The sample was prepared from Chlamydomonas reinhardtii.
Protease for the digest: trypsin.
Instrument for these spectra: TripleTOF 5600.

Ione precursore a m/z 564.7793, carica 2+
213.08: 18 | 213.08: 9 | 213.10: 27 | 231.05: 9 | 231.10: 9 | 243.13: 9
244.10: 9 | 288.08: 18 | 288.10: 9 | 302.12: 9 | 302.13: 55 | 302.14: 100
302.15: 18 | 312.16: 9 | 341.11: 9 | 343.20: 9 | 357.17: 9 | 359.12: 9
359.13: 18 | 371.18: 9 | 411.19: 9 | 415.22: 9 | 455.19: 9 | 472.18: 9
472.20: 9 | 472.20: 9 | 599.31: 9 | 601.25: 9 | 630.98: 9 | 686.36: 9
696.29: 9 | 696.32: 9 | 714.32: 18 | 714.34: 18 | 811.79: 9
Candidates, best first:
* ETALAAFYDK	leaning, 75%
Fragment ions: 213.08 = b(2)-H2O | 231.10 = b(2) | 302.14 = b(3) | 415.22 = b(4) | 686.36 = b(7)-H2O | 714.34 = y(6)